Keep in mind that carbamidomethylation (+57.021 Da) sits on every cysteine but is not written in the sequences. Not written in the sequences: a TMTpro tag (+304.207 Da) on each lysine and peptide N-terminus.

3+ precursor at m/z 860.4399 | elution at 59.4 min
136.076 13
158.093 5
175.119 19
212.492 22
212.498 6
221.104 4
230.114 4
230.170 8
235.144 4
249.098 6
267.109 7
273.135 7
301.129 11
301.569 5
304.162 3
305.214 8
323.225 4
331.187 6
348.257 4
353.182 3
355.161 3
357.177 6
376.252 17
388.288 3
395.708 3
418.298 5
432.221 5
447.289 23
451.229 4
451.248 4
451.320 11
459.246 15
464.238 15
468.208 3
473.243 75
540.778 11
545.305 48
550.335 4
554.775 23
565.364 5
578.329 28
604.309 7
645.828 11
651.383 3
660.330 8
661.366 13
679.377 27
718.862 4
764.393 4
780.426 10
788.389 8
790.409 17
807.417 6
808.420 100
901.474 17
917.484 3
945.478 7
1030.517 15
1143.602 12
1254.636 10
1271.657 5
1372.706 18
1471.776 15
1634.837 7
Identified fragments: y1 +R at 175.119, y2 +E at 304.162, y3 +Q at 432.221, y4 +L at 545.305, y5 +D at 660.330, y6 +Q at 788.389, y7 +L at 901.474, y8 +E at 1030.517, y9 +L at 1143.602, y10 +Q at 1271.657, y11 +T at 1372.706, y12 +V at 1471.776, y13 +Y at 1634.837, b1 +A at 376.252, b2 +A at 447.289, b3 +M at 578.329, b4 +T at 679.377, b5 +E at 808.420, b6 +H at 945.478, b6^2 at 473.243, b7^2 +Y at 554.775, b8^2 +V at 604.309, b10^2 +TQ at 718.862, y1-17 at 158.093, y10-17 at 1254.636, b4-18 at 661.366, b5-18 at 790.409, b6-18^2 at 464.238, b9-18^2 at 645.828, a1 at 348.257, a3 at 550.335, a4 at 651.383, a5 at 780.426, a6 at 917.484, int(TQ) at 230.114, int(EH-18) at 249.098, int(EH) at 267.109, int(HY-28) at 273.135, int(HY) at 301.129, int(LQD) at 357.177, Imm-Y at 136.076, tag ion at 305.214
Sequence: AAMTEHYVTQLELQDLQER
Confidence in the match: very strong, 99%
Modifications: only the fixed ones
Elemental formula: C105[13C]7H180N28[15N]2O37S
Calculated mass: 2578.3022 Da
Explained intensity: 82%
Bond coverage: 18 of 18
Protein: Spectrin repeat containing nuclear envelope protein 1 (Syne1, A0ABK0LEP2)
Protein positions: 3442-3460
Protein's organism: Rattus norvegicus
Measured neutral mass: 2578.298 Da
Stretches of unproven order: none

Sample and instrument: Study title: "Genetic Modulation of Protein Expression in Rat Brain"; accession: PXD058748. Sample origin: Rattus norvegicus. The proteins were cleaved with trypsin. Spectra were recorded on Orbitrap Fusion using HCD fragmentation.